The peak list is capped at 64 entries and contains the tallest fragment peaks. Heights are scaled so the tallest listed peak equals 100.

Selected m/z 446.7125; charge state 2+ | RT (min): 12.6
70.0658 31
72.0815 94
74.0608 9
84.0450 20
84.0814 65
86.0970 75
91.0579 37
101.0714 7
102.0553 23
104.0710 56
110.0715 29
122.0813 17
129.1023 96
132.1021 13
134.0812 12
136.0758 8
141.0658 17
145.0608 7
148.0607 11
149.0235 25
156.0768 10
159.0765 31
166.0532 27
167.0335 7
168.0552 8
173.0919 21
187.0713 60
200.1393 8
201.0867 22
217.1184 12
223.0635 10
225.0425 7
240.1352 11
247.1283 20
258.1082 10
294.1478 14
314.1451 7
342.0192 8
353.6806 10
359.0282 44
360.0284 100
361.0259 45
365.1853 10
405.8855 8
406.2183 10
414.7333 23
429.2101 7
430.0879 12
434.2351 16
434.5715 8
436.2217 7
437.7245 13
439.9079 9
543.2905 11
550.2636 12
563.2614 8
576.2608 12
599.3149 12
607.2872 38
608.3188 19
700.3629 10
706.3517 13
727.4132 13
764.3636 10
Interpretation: GEVGNAAKM(+15.99) [0.99]
Calculated monoisotopic mass: 891.4120 Da
Mass error: -1.8 ppm
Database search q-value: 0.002
Observed mass: 891.410 Da
Order not fixed by the main ion series: G1-E2
Labelled peaks: 72.0815: immonium V, 84.0450: immonium E-H2O, 84.0814: immonium K-NH3, 102.0553: immonium E, 159.0765: a2, 166.0532: y1, 187.0713: b2, 294.1478: y2, 314.1451: internal GNAA, 353.6806: y7²⁺, 365.1853: y3, 436.2217: y4, 543.2905: y6-CH4SO, 550.2636: y5, 607.2872: y6, 706.3517: y7

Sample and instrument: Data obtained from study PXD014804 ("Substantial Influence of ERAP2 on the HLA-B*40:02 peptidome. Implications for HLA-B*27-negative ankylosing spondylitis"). Sample: Homo sapiens. HLA class I peptides immunopurified from 1x10^9 cells with W6/32 antibody, eluted with 1% TFA, 5 kDa filtered; Reprosil C18-Aqua capillary column, 180 min 7-40% acetonitrile gradient, Q Exactive Plus data-dependent MS/MS. Sample conditions: strain: HMy2.C1R transfected with HLA-B*40:02; material: B lymphoblastoid cells; extract: HLA class I-bound peptides (W6/32 immunoaffinity, acid elution). No protease step here; the peptides were measured undigested. Dissociation method: HCD.